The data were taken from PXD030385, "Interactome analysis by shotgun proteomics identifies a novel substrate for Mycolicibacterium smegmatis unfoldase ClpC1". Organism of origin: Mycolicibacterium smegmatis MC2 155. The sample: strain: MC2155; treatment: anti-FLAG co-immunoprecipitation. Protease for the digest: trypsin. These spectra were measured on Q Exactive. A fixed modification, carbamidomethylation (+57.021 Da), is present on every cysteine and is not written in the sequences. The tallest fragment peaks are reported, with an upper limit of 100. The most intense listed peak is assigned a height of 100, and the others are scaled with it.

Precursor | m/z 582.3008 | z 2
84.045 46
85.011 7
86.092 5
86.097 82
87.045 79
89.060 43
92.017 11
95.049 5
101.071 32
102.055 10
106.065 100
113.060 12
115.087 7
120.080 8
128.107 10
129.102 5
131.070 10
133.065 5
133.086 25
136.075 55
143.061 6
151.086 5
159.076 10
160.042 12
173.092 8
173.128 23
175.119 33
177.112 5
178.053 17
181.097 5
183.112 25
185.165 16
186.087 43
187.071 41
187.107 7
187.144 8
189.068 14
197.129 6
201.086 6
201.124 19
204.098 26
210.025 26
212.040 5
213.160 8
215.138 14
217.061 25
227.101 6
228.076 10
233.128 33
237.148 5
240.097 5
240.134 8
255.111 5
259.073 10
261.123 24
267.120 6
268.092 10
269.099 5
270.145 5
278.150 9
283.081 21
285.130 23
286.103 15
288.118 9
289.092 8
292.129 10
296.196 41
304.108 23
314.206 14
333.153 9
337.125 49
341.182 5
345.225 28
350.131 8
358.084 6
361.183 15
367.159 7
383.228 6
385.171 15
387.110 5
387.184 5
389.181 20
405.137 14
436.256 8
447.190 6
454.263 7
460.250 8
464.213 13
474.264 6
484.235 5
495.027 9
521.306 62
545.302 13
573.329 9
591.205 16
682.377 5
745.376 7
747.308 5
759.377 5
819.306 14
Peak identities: imm. E-H2O = 84.045, imm. L/I = 86.097, imm. Q = 101.071, imm. E = 102.055, imm. Y = 136.075, a2 = 173.128, b2-H2O = 183.112, y2-H2O = 186.087, y2-NH3 = 187.071, b2 = 201.124, y2 = 204.098, internal-SAE = 288.118, b3-H2O = 296.196, b3 = 314.206, y3-NH3 = 350.131, y3 = 367.159, internal-SAEP = 385.171, internal-VSAE = 387.184, internal-PYQ = 389.181, y4-NH3 = 447.190, y4 = 464.213, b7-H2O = 682.377
Candidates:
* VTLVSAEPYQG, 99%
Monoisotopic mass: 1162.5870 Da
Mass error: +0.0 ppm
Share of listed intensity explained: 33%
Protein: Transcription elongation factor GreA (greA, A0R2X1)
Observed mass: 1162.587 Da